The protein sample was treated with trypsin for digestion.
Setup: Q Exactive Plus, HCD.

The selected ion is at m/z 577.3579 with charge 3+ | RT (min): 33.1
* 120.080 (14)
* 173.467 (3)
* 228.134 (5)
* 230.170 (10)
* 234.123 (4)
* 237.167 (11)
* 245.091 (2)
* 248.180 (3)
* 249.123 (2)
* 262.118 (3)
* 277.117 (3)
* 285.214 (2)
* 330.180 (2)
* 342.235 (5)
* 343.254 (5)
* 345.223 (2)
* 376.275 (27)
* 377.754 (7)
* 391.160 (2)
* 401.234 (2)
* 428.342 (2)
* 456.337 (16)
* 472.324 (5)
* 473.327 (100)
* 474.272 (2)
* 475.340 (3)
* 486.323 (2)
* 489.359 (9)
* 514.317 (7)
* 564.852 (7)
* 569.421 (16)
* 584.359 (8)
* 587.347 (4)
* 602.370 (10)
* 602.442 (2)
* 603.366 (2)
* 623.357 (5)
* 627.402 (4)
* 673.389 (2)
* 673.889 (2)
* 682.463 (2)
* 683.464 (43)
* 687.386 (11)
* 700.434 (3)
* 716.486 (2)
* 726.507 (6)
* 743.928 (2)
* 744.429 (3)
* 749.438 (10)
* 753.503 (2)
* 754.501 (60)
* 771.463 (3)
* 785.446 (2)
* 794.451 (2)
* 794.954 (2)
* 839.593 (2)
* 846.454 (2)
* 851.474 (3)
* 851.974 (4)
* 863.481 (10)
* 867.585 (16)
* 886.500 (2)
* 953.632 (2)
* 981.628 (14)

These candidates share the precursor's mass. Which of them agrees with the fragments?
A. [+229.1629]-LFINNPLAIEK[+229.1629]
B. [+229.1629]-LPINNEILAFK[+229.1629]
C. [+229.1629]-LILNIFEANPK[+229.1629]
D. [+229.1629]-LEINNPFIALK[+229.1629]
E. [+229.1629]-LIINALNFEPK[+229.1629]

Final answer: E, [+229.1629]-LIINALNFEPK[+229.1629]. Ion types: b and y; matched: 3 for A, 2 for B, 7 for C, 3 for D and 13 for E.

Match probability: 0.99
Peaks accounted for: 473.33: y2 | 754.50: b5 | 683.46: b4 | 376.28: y1 | 456.34: b2 | 867.59: b6 | 569.42: b3 | 981.63: b7 | 120.08: Imm-F | 237.17: y2^2 | 230.17: cleaved tag | 863.48: y5 | 749.44: y4 | 602.37: y3 | 584.36: y3-H2O | 726.51: a5 | 228.13: internal IN | 343.25: b1 | 234.12: internal NF-CO | 262.12: internal NF | 277.12: internal FE | 391.16: internal NFE | 249.12: internal FE-CO | 846.45: y5-NH3 | 953.63: a7 | 839.59: a6 | 428.34: a2